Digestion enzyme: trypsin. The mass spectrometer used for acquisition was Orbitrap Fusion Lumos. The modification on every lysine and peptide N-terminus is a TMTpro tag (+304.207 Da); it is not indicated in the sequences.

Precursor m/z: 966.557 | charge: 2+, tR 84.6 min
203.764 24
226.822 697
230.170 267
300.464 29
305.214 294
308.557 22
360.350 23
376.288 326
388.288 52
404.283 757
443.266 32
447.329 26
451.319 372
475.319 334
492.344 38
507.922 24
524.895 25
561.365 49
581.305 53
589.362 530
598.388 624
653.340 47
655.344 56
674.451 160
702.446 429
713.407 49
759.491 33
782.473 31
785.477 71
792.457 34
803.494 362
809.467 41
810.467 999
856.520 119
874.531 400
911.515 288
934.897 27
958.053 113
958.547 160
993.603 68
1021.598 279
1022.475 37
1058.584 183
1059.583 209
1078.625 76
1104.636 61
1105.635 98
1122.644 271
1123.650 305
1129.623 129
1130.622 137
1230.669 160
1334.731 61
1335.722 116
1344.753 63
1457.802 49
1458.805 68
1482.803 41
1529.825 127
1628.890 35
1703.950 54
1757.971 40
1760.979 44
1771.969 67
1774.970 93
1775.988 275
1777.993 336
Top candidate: VANLTAFTPDFK
Confidence: confident, 99%
Modifications: only the fixed ones
Formula: C78[13C]14H144N16[15N]4O24
Matched intensity: 73%
Bond coverage: 10 of 11
Observed mass: 1931.099 Da
Peak annotations:
451.319  y1
598.388  y2
810.467  y4
911.515  y5
1058.584  y6
1129.623  y7
1230.669  y8
1457.802  y10
404.283  b1
475.319  b2
589.362  b3
702.446  b4
803.494  b5
874.531  b6
1021.598  b7
1122.644  b8
1334.731  b10
792.457  y4-H2O
785.477  b5-H2O
856.520  b6-H2O
1104.636  b8-H2O
376.288  a1
447.329  a2
561.365  a3
674.451  a4
993.603  a7
958.053  prec-NH3++
305.214  intact tag
958.547  prec-NH3++ 13C
1059.583  y6 13C
1123.650  b8 13C
1130.622  y7 13C
1458.805  y10 13C